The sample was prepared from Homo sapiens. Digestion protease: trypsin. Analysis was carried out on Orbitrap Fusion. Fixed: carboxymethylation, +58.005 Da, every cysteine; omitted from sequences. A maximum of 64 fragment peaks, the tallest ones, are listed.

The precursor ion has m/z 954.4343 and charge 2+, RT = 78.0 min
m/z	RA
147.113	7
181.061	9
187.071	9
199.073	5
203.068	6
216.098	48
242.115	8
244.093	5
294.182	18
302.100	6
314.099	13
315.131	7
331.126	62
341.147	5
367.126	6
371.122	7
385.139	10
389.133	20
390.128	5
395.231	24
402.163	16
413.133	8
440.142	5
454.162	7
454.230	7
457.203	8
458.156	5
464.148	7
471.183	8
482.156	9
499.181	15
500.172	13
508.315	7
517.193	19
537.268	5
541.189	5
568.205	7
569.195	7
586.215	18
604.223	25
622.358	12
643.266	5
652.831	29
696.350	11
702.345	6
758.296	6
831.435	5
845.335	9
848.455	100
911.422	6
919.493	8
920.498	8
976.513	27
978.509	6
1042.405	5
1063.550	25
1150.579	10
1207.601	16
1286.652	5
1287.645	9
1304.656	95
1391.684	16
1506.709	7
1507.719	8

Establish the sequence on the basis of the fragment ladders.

With a charge of 2+, the precursor at m/z 954.4343 amounts to 1906.854 Da as a neutral molecule.

The y ions, taken from the C-terminus, build up from water plus a proton (19.018):
y1 147.113: +128.095 = K
y2 294.182: +147.069 = F
y3 395.231: +101.049 = T
y4 508.315: +113.084 = L/I
y5 622.358: +114.043 = N
y7 848.455: +226.097 = a mass that would fit E + P
y8 919.493: +71.038 = A
y9 976.513: +57.020 = G
y10 1063.550: +87.037 = S
y11 1150.579: +87.029 = S
y12 1207.601: +57.022 = G
y13 1304.656: +97.055 = P
y14 1391.684: +87.028 = S
y15 1506.709: +115.025 = D
What remains between the final y ion and the whole peptide (MH+)? 401.15 = residues not identified by this step

From a start of one proton (1.007), the b ions read from the N-terminal end:
b2 216.098: +215.091 = a mass that would fit N + T, or Q + S
b3 331.126: +115.028 = D
b4 402.163: +71.037 = A
b5 517.193: +115.030 = D
b6 604.223: +87.030 = S
b8 758.296: +154.073 = a mass that would fit G + P
b9 845.335: +87.039 = S

Sequence with mass gaps: {215.091}DADSPGSSGA{226.097}NLTFK. L stands for leucine or isoleucine, which have the same mass.

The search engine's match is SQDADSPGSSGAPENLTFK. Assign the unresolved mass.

The gap of 215.091 is SQ, calculated 215.091.
The gap of 226.097 is PE, calculated 226.095.
Peptide mass: 1906.854 Da (calculated).

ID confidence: near certain
Peaks accounted for: 147.113 is y1; 187.071 is internal-DA; 199.073 is b2-NH3; 203.068 is internal-DS; 216.098 is b2; 242.115 is internal-SPG; 244.093 is internal-QD; 294.182 is y2; 302.100 is internal-DAD; 314.099 is b3-NH3; 315.131 is internal-QDA; 331.126 is b3; 341.147 is internal-PEN; 385.139 is b4-NH3; 389.133 is internal-DADS; 395.231 is y3; 402.163 is b4; 454.230 is internal-PENL; 457.203 is internal-PGSSGA; 499.181 is b5-H2O; 508.315 is y4; 517.193 is b5; 586.215 is b6-H2O; 604.223 is b6; 622.358 is y5; 652.831 is y13^2+; 696.350 is y14^2+; 702.345 is internal-PENLTF; 758.296 is b8; 831.435 is y7-NH3; 845.335 is b9; 848.455 is y7; 919.493 is y8; 920.498 is y8 13C; 976.513 is y9; 1042.405 is b12-H2O; 1063.550 is y10; 1150.579 is y11; 1207.601 is y12; 1286.652 is y13-H2O; 1304.656 is y13; 1391.684 is y14; 1506.709 is y15; 1507.719 is y15 13C